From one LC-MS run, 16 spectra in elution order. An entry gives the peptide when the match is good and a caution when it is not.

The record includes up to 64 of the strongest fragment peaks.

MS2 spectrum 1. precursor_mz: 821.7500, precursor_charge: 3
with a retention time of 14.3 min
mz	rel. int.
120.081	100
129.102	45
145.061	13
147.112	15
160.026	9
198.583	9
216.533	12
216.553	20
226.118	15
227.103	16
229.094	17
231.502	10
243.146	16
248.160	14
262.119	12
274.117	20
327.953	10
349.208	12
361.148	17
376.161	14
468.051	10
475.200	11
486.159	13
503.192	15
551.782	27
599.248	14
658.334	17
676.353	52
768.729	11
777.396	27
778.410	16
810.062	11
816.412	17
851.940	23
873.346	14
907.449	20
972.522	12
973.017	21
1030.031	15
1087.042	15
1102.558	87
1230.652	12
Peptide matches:
* GSFNNLQTENKKPEVTPTETTK (confidence 90%)
PTMs: none
Precursor error: -0.3 ppm
Backbone bonds with an ion: 10 of 21
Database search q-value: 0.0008
Order not shown by the fragments: G1-S2, F3-N5, L6-Q7, T8-K11, P13-V15, P17-E19
Fragment assignments: 120.081 imm F; 129.102 y1-H2O; 145.061 b2; 147.112 y1; 227.103 internal PE; 229.094 internal NN; 243.146 internal NK; 248.160 y2; 262.119 internal FN; 274.117 b3-H2O; 349.208 y3; 376.161 internal FNN; 503.192 b5-NH3; 551.782 y10++; 658.334 y6-H2O; 676.353 y6; 777.396 y7; 851.940 y15++; 907.449 y16-NH3++; 972.522 y17++; 973.017 y17++ isotope; 1102.558 y10; 1230.652 y11

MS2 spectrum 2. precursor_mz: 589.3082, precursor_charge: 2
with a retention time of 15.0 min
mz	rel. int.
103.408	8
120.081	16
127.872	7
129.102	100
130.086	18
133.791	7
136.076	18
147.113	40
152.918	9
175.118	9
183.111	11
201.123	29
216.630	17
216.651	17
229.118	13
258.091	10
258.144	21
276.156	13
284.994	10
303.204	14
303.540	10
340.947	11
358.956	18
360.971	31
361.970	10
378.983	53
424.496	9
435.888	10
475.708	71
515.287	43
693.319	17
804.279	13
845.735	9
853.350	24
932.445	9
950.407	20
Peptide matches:
* KEYELPDGVK (confidence 99%)
PTMs: none
Precursor error: -0.7 ppm
Backbone bonds with an ion: 5 of 9
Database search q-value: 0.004
Order not shown by the fragments: K1-E2, Y3-L5, P6-D7
Fragment assignments: 129.102 y1-H2O; 130.086 y1-NH3; 136.076 imm Y; 147.113 y1; 258.144 b2; 303.204 y3; 515.287 y5; 932.445 b8

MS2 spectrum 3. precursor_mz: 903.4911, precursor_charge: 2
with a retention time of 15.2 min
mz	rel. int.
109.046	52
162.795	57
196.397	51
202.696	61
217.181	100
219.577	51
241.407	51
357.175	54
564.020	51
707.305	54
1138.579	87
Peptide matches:
* ELNVLVTHEQKPSPSK (confidence 60%)
Fragment assignments: 357.175 b3; 1138.579 y10

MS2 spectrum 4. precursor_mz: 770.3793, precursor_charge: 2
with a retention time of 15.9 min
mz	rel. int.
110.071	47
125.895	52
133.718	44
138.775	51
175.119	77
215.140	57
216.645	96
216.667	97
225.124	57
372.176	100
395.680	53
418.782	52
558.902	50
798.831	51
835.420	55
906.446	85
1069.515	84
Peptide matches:
* ELEVYAEHGSLHR (confidence 90%)
PTMs: none
Precursor error: -2.4 ppm
Backbone bonds with an ion: 5 of 12
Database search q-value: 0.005
Order not shown by the fragments: E1-E3, E7-H12
Fragment assignments: 110.071 imm H; 175.119 y1; 215.140 a2; 225.124 b2-H2O; 372.176 b3; 835.420 y7; 906.446 y8; 1069.515 y9

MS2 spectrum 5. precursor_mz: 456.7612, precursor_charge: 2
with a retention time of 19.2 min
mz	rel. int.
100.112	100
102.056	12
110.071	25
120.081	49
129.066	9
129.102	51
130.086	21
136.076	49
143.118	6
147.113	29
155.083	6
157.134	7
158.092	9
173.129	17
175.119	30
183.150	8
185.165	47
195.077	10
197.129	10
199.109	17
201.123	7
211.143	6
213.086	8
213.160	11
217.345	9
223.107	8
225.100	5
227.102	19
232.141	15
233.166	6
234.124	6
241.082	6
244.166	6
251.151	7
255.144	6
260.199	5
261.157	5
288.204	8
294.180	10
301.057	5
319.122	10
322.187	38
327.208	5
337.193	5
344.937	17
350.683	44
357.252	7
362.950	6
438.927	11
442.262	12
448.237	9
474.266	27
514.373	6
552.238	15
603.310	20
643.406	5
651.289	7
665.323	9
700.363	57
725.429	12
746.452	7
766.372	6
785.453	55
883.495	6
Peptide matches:
* VIPELEGR (confidence 95%)
PTMs: none
Precursor error: +0.2 ppm
Backbone bonds with an ion: 5 of 7
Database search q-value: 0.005
Order not shown by the fragments: V1-I2, L5-E6
Fragment assignments: 102.056 imm E; 158.092 y1-NH3; 175.119 y1; 185.165 a2; 213.160 b2; 232.141 y2; 350.683 y6++; 474.266 y4; 603.310 y5; 700.363 y6

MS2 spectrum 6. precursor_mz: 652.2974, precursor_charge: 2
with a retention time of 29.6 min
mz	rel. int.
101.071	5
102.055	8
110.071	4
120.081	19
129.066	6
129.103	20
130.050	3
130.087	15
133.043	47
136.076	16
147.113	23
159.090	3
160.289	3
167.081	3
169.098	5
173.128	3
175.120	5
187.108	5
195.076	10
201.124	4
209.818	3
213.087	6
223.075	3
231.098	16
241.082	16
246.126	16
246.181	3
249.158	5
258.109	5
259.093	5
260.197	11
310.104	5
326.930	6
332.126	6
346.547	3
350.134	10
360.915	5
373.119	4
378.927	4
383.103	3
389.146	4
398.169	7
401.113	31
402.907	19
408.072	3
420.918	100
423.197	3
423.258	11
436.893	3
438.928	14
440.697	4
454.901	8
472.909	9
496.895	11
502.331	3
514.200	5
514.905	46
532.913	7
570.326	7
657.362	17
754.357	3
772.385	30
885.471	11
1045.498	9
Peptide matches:
* EEC(+57.02)LDSFYLK (confidence 99%)
PTMs: carbamidomethylation on C3
Precursor error: +0.0 ppm
Backbone bonds with an ion: 8 of 9
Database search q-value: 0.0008
Order not shown by the fragments: none
Fragment assignments: 102.055 a1; 120.081 imm F; 129.103 y1-H2O; 130.087 y1-NH3; 133.043 imm C(cam); 136.076 imm Y; 147.113 y1; 231.098 a2; 241.082 b2-H2O; 259.093 b2; 260.197 y2; 332.126 internal DSF-H2O; 350.134 internal DSF; 389.146 internal C(+57.02)LD; 398.169 internal SFY; 401.113 b3-H2O; 423.258 y3; 514.200 b4-H2O; 570.326 y4; 657.362 y5; 772.385 y6; 885.471 y7; 1045.498 y8

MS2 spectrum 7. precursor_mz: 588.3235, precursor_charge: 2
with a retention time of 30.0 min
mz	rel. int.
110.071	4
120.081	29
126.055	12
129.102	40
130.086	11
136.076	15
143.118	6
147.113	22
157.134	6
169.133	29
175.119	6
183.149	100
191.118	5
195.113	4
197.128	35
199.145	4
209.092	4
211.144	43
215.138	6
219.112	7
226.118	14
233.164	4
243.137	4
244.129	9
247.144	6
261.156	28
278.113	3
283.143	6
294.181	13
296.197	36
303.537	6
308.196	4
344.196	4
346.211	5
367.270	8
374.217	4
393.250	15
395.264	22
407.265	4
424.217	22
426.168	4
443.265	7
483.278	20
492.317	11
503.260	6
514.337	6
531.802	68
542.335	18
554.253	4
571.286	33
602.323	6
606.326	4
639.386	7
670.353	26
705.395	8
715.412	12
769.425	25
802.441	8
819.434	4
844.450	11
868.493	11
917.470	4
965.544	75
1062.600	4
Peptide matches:
* FAIELVEQAR (confidence 90%)
PTMs: none
Precursor error: -1.8 ppm
Backbone bonds with an ion: 7 of 9
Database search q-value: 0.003
Order not shown by the fragments: F1-A2, Q8-A9
Fragment assignments: 120.081 imm F; 175.119 y1; 191.118 a2; 219.112 b2; 374.217 y3; 503.260 y4; 602.323 y5; 715.412 y6; 802.441 b7; 844.450 y7

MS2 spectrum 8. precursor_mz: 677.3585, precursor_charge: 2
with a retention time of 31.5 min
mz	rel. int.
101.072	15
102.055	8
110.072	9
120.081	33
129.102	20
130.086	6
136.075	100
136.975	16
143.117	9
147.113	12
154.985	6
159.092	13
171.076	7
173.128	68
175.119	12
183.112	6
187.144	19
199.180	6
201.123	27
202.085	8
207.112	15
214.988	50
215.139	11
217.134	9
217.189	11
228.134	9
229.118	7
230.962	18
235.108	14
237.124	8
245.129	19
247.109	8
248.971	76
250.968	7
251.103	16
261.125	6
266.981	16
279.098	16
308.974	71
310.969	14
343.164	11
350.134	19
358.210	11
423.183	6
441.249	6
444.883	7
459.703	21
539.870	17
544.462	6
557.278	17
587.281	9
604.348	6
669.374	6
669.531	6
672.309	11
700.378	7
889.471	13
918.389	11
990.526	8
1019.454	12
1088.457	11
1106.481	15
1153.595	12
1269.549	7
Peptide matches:
* TVYTADVLC(+57.02)ALK (confidence 90%)
PTMs: carbamidomethylation on C9
Precursor error: +1.1 ppm
Backbone bonds with an ion: 5 of 11
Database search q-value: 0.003
Order not shown by the fragments: T1-V2, A5-V7, L8-L11
Fragment assignments: 129.102 y1-H2O; 130.086 y1-NH3; 136.075 imm Y; 147.113 y1; 173.128 a2; 183.112 b2-H2O; 201.123 b2; 604.348 y5; 889.471 y8; 990.526 y9; 1153.595 y10

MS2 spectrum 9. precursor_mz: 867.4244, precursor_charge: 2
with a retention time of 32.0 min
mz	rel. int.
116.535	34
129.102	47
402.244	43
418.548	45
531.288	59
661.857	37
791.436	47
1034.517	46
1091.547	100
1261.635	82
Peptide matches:
* GASEGAGLGNEFLENIR (confidence 90%)
PTMs: none
Precursor error: -2.2 ppm
Backbone bonds with an ion: 6 of 16
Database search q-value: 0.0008
Order not shown by the fragments: G1-A6, G7-L8, N10-E11, F12-L13, N15-R17
Fragment assignments: 402.244 y3; 531.288 y4; 791.436 y6; 1034.517 y8; 1091.547 y9; 1261.635 y11

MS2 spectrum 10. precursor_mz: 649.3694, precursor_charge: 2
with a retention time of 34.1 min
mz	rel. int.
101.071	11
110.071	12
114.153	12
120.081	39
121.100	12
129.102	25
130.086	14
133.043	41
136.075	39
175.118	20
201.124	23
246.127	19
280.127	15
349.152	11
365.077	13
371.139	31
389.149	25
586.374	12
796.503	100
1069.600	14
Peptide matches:
* EVC(+57.02)IPLALVQR (confidence 99%)
PTMs: carbamidomethylation on C3
Precursor error: +1.4 ppm
Backbone bonds with an ion: 4 of 10
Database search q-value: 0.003
Order not shown by the fragments: E1-C3, P5-L6, A7-Q10
Fragment assignments: 101.071 imm Q; 133.043 imm C(cam); 175.118 y1; 201.124 a2; 371.139 b3-H2O; 389.149 b3; 586.374 y5; 796.503 y7

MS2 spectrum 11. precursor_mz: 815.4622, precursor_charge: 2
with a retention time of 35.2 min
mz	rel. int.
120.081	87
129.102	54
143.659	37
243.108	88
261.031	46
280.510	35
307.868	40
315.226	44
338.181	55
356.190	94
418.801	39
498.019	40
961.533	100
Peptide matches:
* QNLITVPINYDVIK (confidence 60%)
Fragment assignments: 129.102 y1-H2O; 243.108 b2; 338.181 b3-H2O; 356.190 b3; 961.533 y8

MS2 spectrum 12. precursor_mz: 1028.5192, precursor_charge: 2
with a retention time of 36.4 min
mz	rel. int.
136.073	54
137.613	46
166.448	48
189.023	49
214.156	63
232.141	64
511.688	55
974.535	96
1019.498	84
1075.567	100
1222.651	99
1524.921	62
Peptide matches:
* QIEQTSFFTSEIVQSVGR (confidence 60%)
Fragment assignments: 214.156 a2; 232.141 y2; 974.535 y9; 1019.498 precursor-H2O++; 1075.567 y10; 1222.651 y11

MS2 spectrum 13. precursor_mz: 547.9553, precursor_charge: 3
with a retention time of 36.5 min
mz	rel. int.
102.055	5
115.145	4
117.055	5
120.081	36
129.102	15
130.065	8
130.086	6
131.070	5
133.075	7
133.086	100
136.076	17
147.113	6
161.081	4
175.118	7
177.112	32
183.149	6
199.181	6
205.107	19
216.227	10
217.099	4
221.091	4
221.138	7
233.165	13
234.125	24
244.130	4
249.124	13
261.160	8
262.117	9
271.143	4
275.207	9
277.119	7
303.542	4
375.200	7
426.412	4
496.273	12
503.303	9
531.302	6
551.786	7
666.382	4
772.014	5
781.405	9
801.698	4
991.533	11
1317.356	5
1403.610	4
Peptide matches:
* NFLFEPIDLYDKK (confidence 99%)
PTMs: none
Precursor error: -0.6 ppm
Backbone bonds with an ion: 7 of 12
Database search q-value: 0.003
Order not shown by the fragments: N1-F2, F4-E5, P6-I7, L9-D11
Fragment assignments: 102.055 imm E; 120.081 imm F; 129.102 y1-H2O; 130.086 y1-NH3; 136.076 imm Y; 147.113 y1; 234.125 a2; 262.117 b2; 275.207 y2; 375.200 b3; 496.273 y8++; 551.786 y9-H2O++; 666.382 y5; 781.405 y6; 991.533 y8

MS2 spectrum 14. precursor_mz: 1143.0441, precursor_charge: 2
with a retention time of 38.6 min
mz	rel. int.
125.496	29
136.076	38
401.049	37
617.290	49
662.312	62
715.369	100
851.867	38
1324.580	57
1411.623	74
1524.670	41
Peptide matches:
* DLYGNVVLSGGSTC(+57.02)FPNLSER (confidence 60%)
Fragment assignments: 136.076 imm Y; 662.312 b6; 715.369 y6; 1324.580 y12; 1411.623 y13

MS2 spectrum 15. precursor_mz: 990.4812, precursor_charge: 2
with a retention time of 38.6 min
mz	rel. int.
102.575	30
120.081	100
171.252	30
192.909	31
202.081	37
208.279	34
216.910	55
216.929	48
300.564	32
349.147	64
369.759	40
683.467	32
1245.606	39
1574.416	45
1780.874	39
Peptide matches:
* NSFSSIVNYSIEYELSK (confidence 60%)
Fragment assignments: 120.081 imm F; 202.081 b2; 349.147 b3; 1245.606 y10

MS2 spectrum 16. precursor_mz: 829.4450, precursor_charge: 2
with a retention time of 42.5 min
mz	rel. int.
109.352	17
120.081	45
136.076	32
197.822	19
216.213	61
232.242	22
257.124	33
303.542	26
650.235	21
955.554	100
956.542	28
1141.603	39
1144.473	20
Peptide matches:
* AANFLWPFTLQPPR (confidence 60%)
Fragment assignments: 120.081 imm F; 257.124 b3; 955.554 y8; 1141.603 y9

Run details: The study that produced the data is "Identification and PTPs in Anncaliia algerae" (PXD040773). The sample comes from Anncaliia algerae. The study sought new polar tube proteins of the microsporidian Anncaliia algerae. Polar tubes were purified from germinated spores, and their proteins were extracted in three ways (total extract, SDS extract, and sequential SDS then DTT extract) and identified by LC-MS/MS. Spores germinated 2 h at 20 °C; polar tubes sonicated and purified by centrifugation; proteins extracted (total SDS/DTT, SDS, or sequential SDS then DTT), trypsin digested; nano-LC C18, Q Exactive HF-X, data-dependent acquisition, Mascot search. Conditions of this sample: material: purified polar tubes from germinated spores; extract: total extract: 2.5% SDS with 100 mM DTT. enzyme=trypsin. Fragmentation by HCD.